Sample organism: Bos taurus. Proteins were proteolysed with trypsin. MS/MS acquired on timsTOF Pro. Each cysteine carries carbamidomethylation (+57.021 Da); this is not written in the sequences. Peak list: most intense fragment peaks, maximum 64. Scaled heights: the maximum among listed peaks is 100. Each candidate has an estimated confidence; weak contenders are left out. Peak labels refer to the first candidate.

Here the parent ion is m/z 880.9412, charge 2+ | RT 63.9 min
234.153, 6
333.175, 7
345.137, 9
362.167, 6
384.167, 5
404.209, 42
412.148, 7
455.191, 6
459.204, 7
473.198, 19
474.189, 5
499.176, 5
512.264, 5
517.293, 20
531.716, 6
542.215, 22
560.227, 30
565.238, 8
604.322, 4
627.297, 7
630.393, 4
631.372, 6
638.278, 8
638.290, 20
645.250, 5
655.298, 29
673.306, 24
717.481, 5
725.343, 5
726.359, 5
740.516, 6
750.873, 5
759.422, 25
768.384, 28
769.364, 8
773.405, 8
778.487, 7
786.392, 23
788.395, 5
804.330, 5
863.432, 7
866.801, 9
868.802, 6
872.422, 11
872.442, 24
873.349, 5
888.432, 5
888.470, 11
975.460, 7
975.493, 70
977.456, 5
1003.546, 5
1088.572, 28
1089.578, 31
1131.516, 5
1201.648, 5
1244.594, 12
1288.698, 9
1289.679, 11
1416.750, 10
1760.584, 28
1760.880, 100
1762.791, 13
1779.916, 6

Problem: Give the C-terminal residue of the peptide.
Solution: K = lysine.

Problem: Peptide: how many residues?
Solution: 16 residues in total.

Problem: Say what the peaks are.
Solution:
- y3, 333.18
- b3, 345.14
- y4, 404.21
- b4-H2O, 455.19
- internal ISEE, 459.20
- b4, 473.20
- y5, 517.29
- b5-H2O, 542.22
- b5, 560.23
- y6, 630.39
- b6-H2O, 655.30
- b6, 673.31
- y7, 759.42
- b7-H2O, 768.38
- b7-NH3, 769.36
- y14++, 773.41
- b7, 786.39
- prec-NH3++, 872.44
- y8, 888.47
- y9, 975.49
- y10, 1088.57
- y10 iso1, 1089.58
- b10, 1131.52
- y11, 1201.65
- b11, 1244.59
- y12, 1288.70
- y13, 1416.75
- prec, 1760.88

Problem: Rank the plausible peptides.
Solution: NTEQSIISEELIAEGK
P(correct): 0.98

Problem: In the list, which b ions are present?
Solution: b3, b4, b5, b6, b7, b10 and b11.

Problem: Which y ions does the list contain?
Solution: y3, y4, y5, y6, y7, y8, y9, y10, y11, y12, y13 and y14.